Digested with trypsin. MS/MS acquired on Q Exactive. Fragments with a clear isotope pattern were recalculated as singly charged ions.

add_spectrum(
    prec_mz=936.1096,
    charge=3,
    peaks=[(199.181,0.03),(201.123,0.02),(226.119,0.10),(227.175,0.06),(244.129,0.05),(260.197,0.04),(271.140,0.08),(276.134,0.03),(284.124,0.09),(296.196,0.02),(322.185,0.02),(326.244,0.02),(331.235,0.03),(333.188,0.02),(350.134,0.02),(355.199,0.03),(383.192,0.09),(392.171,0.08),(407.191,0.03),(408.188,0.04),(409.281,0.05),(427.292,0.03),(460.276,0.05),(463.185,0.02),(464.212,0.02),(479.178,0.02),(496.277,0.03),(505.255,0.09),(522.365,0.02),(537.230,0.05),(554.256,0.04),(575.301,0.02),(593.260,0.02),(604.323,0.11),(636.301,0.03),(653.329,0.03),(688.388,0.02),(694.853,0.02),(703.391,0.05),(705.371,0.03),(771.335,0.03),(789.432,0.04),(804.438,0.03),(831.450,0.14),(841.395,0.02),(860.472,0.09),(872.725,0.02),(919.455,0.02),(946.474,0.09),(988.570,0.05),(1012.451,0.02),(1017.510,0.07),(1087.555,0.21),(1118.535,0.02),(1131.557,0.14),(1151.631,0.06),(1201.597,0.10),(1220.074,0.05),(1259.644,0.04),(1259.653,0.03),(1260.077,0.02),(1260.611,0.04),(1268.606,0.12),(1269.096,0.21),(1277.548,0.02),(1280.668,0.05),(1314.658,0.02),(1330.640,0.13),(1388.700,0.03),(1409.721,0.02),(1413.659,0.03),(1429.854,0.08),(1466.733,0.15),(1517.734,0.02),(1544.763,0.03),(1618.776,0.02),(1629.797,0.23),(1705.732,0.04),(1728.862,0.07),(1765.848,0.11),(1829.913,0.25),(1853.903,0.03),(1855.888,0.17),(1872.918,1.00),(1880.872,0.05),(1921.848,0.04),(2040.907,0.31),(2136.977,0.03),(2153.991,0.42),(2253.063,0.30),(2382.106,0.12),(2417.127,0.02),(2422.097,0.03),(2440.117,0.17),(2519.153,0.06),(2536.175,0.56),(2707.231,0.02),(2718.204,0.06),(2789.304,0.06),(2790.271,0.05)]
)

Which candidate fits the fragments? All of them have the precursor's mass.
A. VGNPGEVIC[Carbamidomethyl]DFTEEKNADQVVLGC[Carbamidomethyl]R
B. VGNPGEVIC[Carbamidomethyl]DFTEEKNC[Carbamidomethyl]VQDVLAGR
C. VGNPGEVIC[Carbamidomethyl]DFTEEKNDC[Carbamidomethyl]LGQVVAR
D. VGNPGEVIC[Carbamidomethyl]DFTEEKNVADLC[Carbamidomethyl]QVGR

A, peptide VGNPGEVIC[Carbamidomethyl]DFTEEKNADQVVLGC[Carbamidomethyl]R. Match counts for b and y ions: 25 for A, 20 for B, 20 for C and 20 for D.

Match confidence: near certain, 99%
Fragment matches:
m/z 2536.175: y22
m/z 2153.991: y18
m/z 2040.907: y17
m/z 2253.063: y19
m/z 1131.557: y10
m/z 831.450: y7
m/z 2382.106: y20
m/z 1765.848: y15
m/z 604.323: y5
m/z 505.255: y4
m/z 284.124: int(PGE)
m/z 946.474: y8
m/z 383.192: int(PGEV)
m/z 392.171: y3
m/z 271.140: b3
m/z 1017.510: y9
m/z 2519.153: y22-NH3
m/z 537.230: b6-NH3
m/z 1880.872: y16
m/z 703.391: y6
m/z 1220.074: y21++
m/z 408.188: b5-NH3
m/z 554.256: b6
m/z 2136.977: y18-NH3
m/z 496.277: int(PGEVI)
m/z 636.301: b7-NH3
m/z 1388.700: y12
m/z 653.329: b7
m/z 2422.097: y21-NH3
m/z 1259.653: y11
m/z 1517.734: y13
m/z 1260.077: y22-NH3++
m/z 2707.231: y24
m/z 1012.451: y17-NH3++
m/z 1618.776: y14
m/z 694.853: y12++